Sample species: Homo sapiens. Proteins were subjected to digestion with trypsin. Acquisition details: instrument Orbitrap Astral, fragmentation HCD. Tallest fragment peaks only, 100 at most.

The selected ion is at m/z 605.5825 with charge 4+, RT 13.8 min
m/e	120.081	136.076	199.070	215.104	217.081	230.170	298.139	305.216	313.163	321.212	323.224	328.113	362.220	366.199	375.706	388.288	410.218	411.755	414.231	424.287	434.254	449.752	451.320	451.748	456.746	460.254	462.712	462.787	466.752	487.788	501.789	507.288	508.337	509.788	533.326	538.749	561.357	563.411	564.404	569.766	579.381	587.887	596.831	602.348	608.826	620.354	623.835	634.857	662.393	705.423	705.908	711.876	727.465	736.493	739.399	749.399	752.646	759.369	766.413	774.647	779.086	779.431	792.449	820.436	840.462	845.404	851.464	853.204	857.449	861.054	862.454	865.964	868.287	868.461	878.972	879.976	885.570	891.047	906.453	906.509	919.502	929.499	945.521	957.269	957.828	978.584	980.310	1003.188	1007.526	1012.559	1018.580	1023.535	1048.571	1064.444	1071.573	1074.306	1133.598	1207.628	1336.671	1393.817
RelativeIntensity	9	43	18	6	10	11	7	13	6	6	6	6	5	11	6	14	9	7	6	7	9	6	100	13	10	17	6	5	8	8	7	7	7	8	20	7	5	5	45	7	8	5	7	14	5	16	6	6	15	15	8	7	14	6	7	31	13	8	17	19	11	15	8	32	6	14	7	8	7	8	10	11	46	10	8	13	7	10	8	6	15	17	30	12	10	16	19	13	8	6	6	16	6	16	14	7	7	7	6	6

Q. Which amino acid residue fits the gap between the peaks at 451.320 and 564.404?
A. The difference is 113.084, which corresponds to leucine or isoleucine (L/I), residue mass 113.084.

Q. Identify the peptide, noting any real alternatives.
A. (tmtpro)-EVSEAVVDTLESEYLK(tmtpro) - confident

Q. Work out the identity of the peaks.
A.
m/z 136.076: immonium Y
m/z 305.216: tag ion
m/z 434.254: b(1)
m/z 451.320: y(1)
m/z 533.326: b(2)
m/z 564.404: y(2)
m/z 602.348: b(3)-H2O
m/z 620.354: b(3)
m/z 634.857: y(8)-H2O++
m/z 727.465: y(3)
m/z 749.399: b(4)
m/z 820.436: b(5)
m/z 919.502: b(6)
m/z 1018.580: b(7)
m/z 1133.598: b(8)